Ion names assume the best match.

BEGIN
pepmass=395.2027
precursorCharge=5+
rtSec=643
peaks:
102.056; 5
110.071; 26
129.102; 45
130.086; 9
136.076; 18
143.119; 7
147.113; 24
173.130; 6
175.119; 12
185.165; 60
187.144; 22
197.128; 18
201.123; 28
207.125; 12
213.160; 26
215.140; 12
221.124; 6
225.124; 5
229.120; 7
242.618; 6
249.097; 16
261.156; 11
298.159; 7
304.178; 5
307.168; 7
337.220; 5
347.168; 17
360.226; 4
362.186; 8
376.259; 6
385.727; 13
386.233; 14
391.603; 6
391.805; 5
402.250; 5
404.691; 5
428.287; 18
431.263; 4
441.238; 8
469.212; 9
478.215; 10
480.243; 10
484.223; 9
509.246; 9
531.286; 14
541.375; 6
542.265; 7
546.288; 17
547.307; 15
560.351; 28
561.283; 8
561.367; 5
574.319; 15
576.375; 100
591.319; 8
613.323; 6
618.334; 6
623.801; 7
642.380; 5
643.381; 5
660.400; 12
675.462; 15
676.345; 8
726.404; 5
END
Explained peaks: 175.119 (y1) | 347.168 (y3) | 484.223 (y4) | 242.618 (y4^2) | 478.215 (y8^2) | 542.265 (y9^2) | 623.801 (y10^2) | 304.178 (b2) | 441.238 (b3) | 221.124 (b3^2) | 613.323 (b5) | 307.168 (b5^2) | 726.404 (b6) | 404.691 (y7-H2O^2) | 469.212 (y8-H2O^2) | 298.159 (b5-H2O^2) | 391.603 (precursor-H2O^5) | 102.056 (immonium E) | 110.071 (immonium H) | 136.076 (immonium Y) | 391.805 (precursor-H2O^5 isotope)
Possible peptides:
- RFHATIYKEENVHGDR (near certain, 99%)
Formula: C86H130N28O26
Monoisotopic mass: 1970.9711 Da
Precursor error: +3.0 ppm
Cleavages seen: 9 of 15
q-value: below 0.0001
From protein: Gliding motility associated protein GldN (Celly_0756, F0RCB1)
Protein positions: 251-266
Protein's organism: Cellulophaga lytica
Measured neutral mass: 1970.977 Da
Stretches of unproven order: R1-F2, A4-T5, E9-V12, G14-D15

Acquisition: Species listed for the study: Cellulophaga lytica and Pseudosulfitobacter pseudonitzschiae. For digestion, trypsin was used. Data were collected with HCD fragmentation on Orbitrap Exploris 480.